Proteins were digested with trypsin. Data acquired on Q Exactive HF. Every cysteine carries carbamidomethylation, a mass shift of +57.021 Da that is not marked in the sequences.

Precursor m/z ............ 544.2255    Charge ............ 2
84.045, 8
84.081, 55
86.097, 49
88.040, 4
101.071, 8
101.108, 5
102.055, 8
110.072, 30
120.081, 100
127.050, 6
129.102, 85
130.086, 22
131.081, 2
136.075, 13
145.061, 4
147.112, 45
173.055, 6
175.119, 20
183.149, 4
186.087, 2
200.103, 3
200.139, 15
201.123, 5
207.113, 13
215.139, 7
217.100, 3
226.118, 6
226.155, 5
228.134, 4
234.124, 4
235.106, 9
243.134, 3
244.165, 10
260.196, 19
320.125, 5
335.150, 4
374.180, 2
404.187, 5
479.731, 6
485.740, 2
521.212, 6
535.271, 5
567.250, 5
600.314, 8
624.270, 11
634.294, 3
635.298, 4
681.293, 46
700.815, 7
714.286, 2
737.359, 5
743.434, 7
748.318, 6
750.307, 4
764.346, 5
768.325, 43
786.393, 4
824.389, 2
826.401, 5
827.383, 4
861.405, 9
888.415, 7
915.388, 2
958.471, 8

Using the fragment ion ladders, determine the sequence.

The neutral mass is 1086.436 Da for the 2+ precursor at m/z 544.2255.

y series from the C-terminal end, starting value H2O + H+ (19.018):
y1 175.119: +156.101 = R
y3 404.187: +229.068 = a mass that would fit D + N
y4 567.250: +163.063 = Y
y5 624.270: +57.020 = G
y6 681.293: +57.023 = G
y7 768.325: +87.032 = S
y8 915.388: +147.063 = F
Subtracting the last y ion from MH+: 172.06 = a mass that would fit D + G

Starting from a proton (1.007), the b series reads from the N-terminus:
b2 173.055: +172.048 = a mass that would fit D + G
b3 320.125: +147.070 = F

Result: <gap 172.048>FSGGY<gap 229.068>R, incomplete where a mass is shown.

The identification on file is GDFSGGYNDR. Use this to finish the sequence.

The gap of 172.048 is GD, calculated 172.048.
The gap of 229.068 is ND, calculated 229.070.
The peptide's calculated mass is 1086.437 Da.

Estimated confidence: 0.99
Peak identities:
m/z 175.119: y1
m/z 404.187: y3
m/z 567.250: y4
m/z 624.270: y5
m/z 681.293: y6
m/z 768.325: y7
m/z 915.388: y8
m/z 173.055: b2
m/z 320.125: b3
m/z 750.307: y7-H2O
m/z 145.061: a2
m/z 88.040: immonium D
m/z 120.081: immonium F
m/z 136.075: immonium Y